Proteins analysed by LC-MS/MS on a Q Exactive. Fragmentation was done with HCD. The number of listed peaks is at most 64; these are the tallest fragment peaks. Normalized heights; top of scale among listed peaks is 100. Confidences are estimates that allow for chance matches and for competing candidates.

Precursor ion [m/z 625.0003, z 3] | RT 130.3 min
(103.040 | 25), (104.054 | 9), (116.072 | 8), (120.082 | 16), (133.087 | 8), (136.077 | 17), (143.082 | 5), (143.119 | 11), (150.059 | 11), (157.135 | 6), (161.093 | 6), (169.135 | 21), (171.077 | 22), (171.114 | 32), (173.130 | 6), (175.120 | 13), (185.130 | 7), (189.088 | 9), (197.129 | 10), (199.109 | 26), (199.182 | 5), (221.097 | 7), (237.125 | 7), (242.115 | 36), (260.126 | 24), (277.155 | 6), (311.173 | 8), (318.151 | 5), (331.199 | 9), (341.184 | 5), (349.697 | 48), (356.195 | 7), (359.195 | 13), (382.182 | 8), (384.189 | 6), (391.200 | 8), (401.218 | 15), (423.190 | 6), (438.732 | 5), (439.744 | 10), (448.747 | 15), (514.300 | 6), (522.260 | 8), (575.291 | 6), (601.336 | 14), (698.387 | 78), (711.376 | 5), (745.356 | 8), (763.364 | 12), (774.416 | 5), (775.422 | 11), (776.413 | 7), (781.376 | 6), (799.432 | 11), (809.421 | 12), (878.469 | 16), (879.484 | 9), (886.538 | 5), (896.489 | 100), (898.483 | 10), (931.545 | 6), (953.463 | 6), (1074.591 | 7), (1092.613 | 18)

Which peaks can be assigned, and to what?
Imm-Y = 136.077 | int AV-CO = 143.119 | a2 = 161.093 | int PV-CO = 169.135 | b2-H2O = 171.077 | int AV = 171.114 | y1 = 175.120 | b2 = 189.088 | int PV = 197.129 | int TP = 199.109 | b3-H2O = 242.115 | b3 = 260.126 | a4 = 331.199 | b4-H2O = 341.184 | y6 2+ = 349.697 | b4 = 359.195 | y3-NH3 = 384.189 | y3 = 401.218 | int YSAT = 423.190 | y8-H2O 2+ = 439.744 | y8 2+ = 448.747 | y4 = 514.300 | b5 = 522.260 | y5 = 601.336 | y6 = 698.387 | b8-H2O = 763.364 | b8 = 781.376 | y7 = 799.432 | y8-H2O = 878.469 | y8 = 896.489 | y10-H2O = 1074.591 | y10 = 1092.613

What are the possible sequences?
1. STAVYSATPVPTPSLPER (secure)